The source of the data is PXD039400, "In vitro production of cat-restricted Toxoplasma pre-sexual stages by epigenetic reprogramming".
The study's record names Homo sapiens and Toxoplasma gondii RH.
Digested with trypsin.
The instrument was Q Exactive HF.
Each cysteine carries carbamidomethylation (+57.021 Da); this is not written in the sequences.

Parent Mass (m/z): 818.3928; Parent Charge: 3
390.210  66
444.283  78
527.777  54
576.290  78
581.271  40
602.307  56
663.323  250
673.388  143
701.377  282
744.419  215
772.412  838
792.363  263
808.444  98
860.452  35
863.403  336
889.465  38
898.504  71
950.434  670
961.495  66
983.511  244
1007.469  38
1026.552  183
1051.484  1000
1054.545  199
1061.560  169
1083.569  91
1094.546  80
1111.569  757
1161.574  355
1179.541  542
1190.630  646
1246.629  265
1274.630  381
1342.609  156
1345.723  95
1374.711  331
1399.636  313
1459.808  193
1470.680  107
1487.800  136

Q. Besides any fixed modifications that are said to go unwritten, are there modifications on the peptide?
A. Nope.

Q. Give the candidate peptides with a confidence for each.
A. RQPYGVAPNAGYQTSAESWGTGR
P(correct): 99%

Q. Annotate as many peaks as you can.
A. 390.210 [y4+]; 527.777 [b10++]; 576.290 [y5+]; 581.271 [y11-H2O++]; 602.307 [b5+]; 663.323 [y6+]; 701.377 [b6+]; 744.419 [a7+]; 772.412 [b7+]; 792.363 [y7+]; 863.403 [y8+]; 950.434 [y9+]; 983.511 [b9+]; 1026.552 [a10+]; 1051.484 [y10+]; 1054.545 [b10+]; 1083.569 [a11+]; 1094.546 [b11-NH3+]; 1111.569 [b11+]; 1179.541 [y11+]; 1246.629 [a12+]; 1274.630 [b12+]; 1342.609 [y12+]; 1399.636 [y13+]; 1470.680 [y14+]